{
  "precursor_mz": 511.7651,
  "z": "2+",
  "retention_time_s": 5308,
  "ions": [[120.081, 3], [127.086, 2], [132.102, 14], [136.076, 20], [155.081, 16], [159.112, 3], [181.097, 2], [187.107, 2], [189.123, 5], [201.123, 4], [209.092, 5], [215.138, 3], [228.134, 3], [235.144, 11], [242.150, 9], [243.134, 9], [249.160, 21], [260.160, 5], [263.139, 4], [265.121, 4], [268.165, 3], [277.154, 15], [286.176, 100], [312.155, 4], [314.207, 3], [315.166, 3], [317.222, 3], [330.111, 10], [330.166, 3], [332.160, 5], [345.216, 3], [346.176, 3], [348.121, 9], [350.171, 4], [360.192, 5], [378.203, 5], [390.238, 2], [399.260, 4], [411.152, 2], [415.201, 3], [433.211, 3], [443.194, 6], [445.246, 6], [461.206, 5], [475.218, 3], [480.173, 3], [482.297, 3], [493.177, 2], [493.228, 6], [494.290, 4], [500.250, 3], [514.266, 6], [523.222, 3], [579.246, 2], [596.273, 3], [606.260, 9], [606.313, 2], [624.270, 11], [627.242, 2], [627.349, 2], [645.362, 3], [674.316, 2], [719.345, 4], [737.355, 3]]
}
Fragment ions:
int PG-28	127.09
y(1)	132.10
imm Y	136.08
int PG	155.08
y(2)	189.12
int TL	215.14
a(2)	249.16
y(3)-18	268.17
b(2)	277.15
y(3)	286.18
int DTL-18	312.16
int MDT-18	330.11
int DTL	330.17
int MDT	348.12
y(4)	399.26
int IMDT	461.21
y(5)-18	482.30
b(4)	523.22
a(5)	596.27
b(5)-18	606.26
b(5)	624.27
b(6)-18	719.35
b(6)	737.36
Likeliest peptide: YIMDTLPGL
How sure: 0.99
Could also be: none
Elemental formula: C47H75N9O14S | Theoretical neutral mass: 1021.5154 Da | Error: +0.2 ppm | Matched intensity: 63% | Cleavages seen: 6 of 8 | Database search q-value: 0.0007

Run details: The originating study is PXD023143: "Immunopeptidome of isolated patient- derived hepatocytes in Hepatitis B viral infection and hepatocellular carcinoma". Source organism: Homo sapiens. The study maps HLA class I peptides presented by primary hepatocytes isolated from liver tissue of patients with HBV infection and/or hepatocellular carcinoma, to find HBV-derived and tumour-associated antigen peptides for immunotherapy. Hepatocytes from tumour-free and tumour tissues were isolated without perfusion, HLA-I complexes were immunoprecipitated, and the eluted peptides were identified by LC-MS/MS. The sample: extract: HLA-I bound peptides (immunoprecipitation). These peptides were analyzed without prior protease digestion. Measured on Orbitrap Fusion Lumos (HCD).